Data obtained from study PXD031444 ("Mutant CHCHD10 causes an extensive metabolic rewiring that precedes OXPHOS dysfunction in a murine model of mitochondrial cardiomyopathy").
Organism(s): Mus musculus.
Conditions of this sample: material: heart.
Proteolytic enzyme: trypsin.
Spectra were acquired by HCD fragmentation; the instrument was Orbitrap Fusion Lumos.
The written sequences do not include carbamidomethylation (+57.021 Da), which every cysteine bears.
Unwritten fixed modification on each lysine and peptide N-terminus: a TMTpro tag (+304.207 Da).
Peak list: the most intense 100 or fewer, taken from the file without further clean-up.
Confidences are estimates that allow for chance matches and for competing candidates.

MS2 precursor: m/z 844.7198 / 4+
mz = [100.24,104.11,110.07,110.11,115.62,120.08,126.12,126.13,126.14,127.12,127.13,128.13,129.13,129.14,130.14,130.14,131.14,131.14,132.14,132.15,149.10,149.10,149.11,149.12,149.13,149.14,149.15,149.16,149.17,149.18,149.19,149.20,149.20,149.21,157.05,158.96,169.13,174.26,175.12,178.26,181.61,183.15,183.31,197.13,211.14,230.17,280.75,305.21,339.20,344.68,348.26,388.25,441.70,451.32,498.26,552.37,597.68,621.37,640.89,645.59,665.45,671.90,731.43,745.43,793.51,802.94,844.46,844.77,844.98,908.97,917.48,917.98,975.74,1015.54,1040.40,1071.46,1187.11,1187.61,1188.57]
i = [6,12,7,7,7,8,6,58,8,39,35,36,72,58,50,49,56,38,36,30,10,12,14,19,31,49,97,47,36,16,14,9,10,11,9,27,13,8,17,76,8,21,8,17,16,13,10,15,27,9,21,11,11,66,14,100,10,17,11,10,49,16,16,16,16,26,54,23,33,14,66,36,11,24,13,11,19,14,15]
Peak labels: 451.32 -> y_1 +K | 552.37 -> y_2 +T | 665.45 -> y_3 +I | 793.51 -> y_4 +Q | 621.37 -> b_5^2 | 671.90 -> b_6^2 +T | 745.43 -> b_7^2 +F | 802.94 -> b_8^2 +D | 917.48 -> b_10^2 +ND | 1015.54 -> b_12^2 +PV | 1187.11 -> b_15^2 +LDD | 388.25 -> y_4-H2O^2 | 908.97 -> b_10-NH3^2 | 339.20 -> int. PLQ | 120.08 -> imm F | 305.21 -> whole tag | 126.12 -> tag reporter | 126.13 -> tag reporter | 126.14 -> tag reporter | 127.12 -> tag reporter | 127.13 -> tag reporter | 128.13 -> tag reporter | 129.13 -> tag reporter | 129.14 -> tag reporter | 130.14 -> tag reporter | 130.14 -> tag reporter | 131.14 -> tag reporter | 131.14 -> tag reporter | 132.14 -> tag reporter | 132.15 -> tag reporter | 917.98 -> b_10^2 isotope | 1187.61 -> b_15^2 isotope
Possible identities:
- LFDKETFDNDPVLDDPLQITK | almost certain
Calculated monoisotopic mass: 3374.8431 Da
Cleavages seen: 11 of 20
Source protein: TBC1 domain family member 8B (Tbc1d8b, A3KGB4)
Residues: 255-275
Precursor neutral mass: 3374.850 Da